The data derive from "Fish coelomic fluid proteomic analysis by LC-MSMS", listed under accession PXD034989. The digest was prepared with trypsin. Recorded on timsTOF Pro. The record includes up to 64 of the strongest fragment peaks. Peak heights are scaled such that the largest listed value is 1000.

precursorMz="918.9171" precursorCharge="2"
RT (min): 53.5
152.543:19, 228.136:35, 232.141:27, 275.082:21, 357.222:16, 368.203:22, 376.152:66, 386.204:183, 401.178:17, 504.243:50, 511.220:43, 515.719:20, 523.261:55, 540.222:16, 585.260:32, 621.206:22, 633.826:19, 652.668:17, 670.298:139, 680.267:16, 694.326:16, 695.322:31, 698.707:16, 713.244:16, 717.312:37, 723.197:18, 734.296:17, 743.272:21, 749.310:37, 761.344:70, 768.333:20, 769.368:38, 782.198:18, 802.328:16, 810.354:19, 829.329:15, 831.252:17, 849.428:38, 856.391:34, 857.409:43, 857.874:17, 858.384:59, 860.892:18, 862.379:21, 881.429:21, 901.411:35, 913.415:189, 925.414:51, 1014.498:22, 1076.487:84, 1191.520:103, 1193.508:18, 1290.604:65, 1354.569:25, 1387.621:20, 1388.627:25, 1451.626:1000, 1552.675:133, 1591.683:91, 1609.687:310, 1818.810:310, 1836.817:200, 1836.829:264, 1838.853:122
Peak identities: 232.14: y2, 523.26: y4, 670.30: y5, 769.37: y6, 856.39: y7, 913.42: y8, 1076.49: y9, 1191.52: y10, 1354.57: y11, 1451.63: y12, 1552.68: y13, 1609.69: y14, 228.14: b2, 386.20: b4, 761.34: b7, 1387.62: y12-CH4SO, 717.31: y12-H2O^2, 768.33: y13-NH3^2, 1591.68: y14-H2O, 1836.83: parent, 376.15: internal PYD, 1388.63: y12-CH4SO+i
Assignment: NLGTPYDYGSVM(ox)QYGR
Estimated probability: 0.99
Modified residues: oxidation on M12
Backbone bonds with an ion: 12 of 15
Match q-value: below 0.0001
Protein: Metalloendopeptidase (LOC116045230, A0A8D0ASB3)
Position in protein: 246-261
Measured neutral mass: 1835.820 Da
Residues the ladder does not order: N1-L2, Q13-Y14, G15-R16